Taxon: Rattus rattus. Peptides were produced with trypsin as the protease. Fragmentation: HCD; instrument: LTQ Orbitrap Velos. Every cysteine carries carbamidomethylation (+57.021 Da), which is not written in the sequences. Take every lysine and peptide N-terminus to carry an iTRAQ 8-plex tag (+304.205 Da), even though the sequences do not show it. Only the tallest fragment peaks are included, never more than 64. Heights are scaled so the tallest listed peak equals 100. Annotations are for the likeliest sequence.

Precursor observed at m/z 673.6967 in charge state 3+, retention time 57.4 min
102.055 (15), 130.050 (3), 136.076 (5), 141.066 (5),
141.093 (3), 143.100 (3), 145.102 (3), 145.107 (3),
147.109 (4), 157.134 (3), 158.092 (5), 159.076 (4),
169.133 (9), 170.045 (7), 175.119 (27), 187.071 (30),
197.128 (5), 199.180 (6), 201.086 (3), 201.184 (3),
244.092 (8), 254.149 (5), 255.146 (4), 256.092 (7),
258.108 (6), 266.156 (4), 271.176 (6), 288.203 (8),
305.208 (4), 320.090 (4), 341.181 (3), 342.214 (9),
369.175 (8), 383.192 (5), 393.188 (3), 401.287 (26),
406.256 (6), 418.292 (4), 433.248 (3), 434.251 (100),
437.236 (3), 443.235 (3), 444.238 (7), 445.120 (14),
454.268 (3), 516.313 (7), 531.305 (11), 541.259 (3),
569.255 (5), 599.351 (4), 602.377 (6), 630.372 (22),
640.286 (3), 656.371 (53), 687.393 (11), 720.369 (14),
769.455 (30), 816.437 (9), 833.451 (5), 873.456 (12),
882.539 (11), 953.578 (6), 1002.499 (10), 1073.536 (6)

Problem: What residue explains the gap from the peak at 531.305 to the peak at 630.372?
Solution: Measured gap 99.067 versus residue mass 99.068: a match to valine (V).

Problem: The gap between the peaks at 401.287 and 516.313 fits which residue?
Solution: With a residue mass of 115.027, aspartate (D) matches the gap of 115.026.

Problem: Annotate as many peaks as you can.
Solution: b_1 434.251, y_6-64 656.371, y_7-64 769.455, int GE 187.071, y_1 175.119, y_3 401.287, b_3 630.372, E immonium 102.055, y_6 720.369, b_6 873.456, y_8-64 882.539, b_2 531.305, b_4 687.393, b_7 1002.499, b_5 816.437, int PV-28 169.133, y_2 288.203, int GEG 244.092, y_4 516.313, b_8 1073.536, a_1 406.256, a_3 602.377, y_2-17 271.176, y_9-64 953.578, int GEA 258.108, y_1-17 158.092, int PV 197.128, int PVGEGE 569.255, int PVGE 383.192, int PVG 254.149, y_7 833.451, tag ion 305.208, y_5-64 599.351, int GE-28 159.076, int GM[+15.9949]D 320.090, int EA 201.086

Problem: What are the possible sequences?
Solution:
#1 EPVGEGEALLGM[+15.9949]DLLR (prob. 99%)

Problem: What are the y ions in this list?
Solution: y1, y2, y3, y4, y6 and y7.